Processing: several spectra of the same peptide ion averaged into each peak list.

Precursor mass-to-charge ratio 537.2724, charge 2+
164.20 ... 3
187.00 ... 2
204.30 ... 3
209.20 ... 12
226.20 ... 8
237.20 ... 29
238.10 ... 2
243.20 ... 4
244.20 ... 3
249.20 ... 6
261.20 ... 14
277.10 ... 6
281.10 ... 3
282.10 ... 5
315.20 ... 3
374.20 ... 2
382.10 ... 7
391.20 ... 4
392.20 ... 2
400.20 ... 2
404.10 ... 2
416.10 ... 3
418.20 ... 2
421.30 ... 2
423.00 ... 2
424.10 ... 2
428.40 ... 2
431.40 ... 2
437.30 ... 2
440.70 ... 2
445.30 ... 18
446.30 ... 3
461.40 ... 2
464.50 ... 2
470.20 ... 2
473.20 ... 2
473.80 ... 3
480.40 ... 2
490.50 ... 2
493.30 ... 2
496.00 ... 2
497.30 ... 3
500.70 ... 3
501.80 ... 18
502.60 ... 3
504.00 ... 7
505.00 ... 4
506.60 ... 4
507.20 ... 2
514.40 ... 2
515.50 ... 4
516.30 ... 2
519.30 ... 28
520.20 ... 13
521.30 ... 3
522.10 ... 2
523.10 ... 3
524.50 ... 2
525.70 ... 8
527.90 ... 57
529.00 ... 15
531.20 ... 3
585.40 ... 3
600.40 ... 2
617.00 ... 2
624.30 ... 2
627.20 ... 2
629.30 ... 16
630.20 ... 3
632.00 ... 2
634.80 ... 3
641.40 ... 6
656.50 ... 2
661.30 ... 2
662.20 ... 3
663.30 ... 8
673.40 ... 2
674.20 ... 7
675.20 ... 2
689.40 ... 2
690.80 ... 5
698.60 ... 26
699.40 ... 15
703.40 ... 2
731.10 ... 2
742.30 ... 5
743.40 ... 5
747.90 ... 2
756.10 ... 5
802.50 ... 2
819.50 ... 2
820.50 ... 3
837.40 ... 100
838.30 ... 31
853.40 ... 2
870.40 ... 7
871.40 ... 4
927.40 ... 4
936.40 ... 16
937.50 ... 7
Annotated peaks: a(2) at 209.20; b(2) at 237.20; b(3)-H2O at 382.10; b(3) at 400.20; y(4) at 445.30; y(4)+i at 446.30; b(4)-NH3 at 497.30; precursor-H2O²⁺ at 527.90; b(5) at 629.30; b(5)+i at 630.20; b(6) at 742.30; y(7) at 837.40; y(7)+i at 838.30; b(7)-NH3 at 853.40; b(7) at 870.40; b(7)+i at 871.40; b(8) at 927.40; y(8) at 936.40; y(8)+i at 937.50
Plausible peptides:
  HVYNDLQGK (99%)
Modified residues: none | Calculated monoisotopic mass: 1072.5302 Da | Explained intensity: 48% | Protein: Threonylcarbamoyl-AMP synthase (sua5, O94530) | Order taken from the database: N4-D5

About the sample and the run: Biological source: Schizosaccharomyces pombe. Fragmentation | CID. Fragments were measured at unit resolution, so match them within 0.5 m/z.